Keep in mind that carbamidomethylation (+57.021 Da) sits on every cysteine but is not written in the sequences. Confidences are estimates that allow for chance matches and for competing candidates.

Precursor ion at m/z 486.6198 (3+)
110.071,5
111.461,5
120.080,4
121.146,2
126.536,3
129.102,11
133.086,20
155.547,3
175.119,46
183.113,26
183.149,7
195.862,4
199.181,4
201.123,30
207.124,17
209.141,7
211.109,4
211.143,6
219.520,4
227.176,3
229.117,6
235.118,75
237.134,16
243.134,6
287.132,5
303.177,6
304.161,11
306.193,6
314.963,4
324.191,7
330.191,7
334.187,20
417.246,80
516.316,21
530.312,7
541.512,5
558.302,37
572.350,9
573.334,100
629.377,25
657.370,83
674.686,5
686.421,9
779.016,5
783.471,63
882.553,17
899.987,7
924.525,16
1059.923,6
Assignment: EVLPHVPLGVIQ(+0.98)R (99%)
Mass error: -1.8 ppm
Bonds covered: 8 of 12
Protein match: Lipid droplet-regulating VLDL assembly factor AUP1 (AUP1, Q9Y679)
Species: Homo sapiens
Precursor neutral mass: 1456.838 Da
Residues whose order the peaks leave open: E1-V2, L3-V6
Annotated peaks: [(110.071, "Imm-H"), (175.119, "y1"), (183.149, "int. LP-CO"), (201.123, "a2"), (207.124, "int. PH-CO"), (209.141, "int. HV-CO"), (211.109, "b2-H2O"), (211.143, "int. LP"), (229.117, "b2"), (235.118, "int. PH"), (237.134, "int. HV"), (243.134, "int. IQ(+0.98)"), (287.132, "y2-NH3"), (304.161, "y2"), (324.191, "b3-H2O"), (334.187, "int. PHV"), (417.246, "y3"), (516.316, "y4"), (558.302, "b5-H2O"), (573.334, "y5"), (657.370, "b6-H2O"), (686.421, "y6"), (783.471, "y7"), (924.525, "b9-H2O")]

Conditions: The biological source of the sample is Homo sapiens. Digest: trypsin. Ions fragmented via HCD.